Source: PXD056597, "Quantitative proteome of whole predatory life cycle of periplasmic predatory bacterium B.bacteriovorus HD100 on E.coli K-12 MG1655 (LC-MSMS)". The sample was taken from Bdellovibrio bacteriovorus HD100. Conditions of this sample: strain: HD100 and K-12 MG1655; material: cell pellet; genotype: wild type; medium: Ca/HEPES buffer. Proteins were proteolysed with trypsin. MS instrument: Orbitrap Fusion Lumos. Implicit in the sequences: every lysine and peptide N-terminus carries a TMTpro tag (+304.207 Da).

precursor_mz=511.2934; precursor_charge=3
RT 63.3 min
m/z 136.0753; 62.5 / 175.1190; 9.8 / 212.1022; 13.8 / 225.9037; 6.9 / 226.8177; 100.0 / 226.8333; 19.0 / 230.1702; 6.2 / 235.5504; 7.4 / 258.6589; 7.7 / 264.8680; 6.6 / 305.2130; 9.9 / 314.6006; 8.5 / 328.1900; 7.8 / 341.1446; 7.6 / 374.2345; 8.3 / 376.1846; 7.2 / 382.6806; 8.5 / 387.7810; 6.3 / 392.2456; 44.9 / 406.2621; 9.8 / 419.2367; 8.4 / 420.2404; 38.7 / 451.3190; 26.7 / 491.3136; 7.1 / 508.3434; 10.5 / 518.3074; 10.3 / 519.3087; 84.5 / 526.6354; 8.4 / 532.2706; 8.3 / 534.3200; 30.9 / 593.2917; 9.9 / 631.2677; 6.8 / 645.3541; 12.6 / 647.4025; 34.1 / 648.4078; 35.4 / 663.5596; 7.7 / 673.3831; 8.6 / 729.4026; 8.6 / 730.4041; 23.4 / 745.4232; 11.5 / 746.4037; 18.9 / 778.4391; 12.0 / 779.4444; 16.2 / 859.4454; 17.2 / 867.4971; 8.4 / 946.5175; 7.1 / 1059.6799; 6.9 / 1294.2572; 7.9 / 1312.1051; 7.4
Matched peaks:
- y1, 175.1190
- y4, 532.2706
- y5, 645.3541
- y6, 746.4037
- y8, 946.5175
- b1, 392.2456
- b4, 673.3831
- intact tag, 305.2130
Ranking:
  SPPSLTLEEVR | strong
Theoretical neutral mass: 1530.8578 Da
Explained intensity: 14%
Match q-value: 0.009
Protein match: Predicted permease YjgP/YjgQ family (Bd2471, Q6MKD0)
Location: 251-261
Taxon: Bdellovibrio bacteriovorus
Precursor neutral mass: 1530.858 Da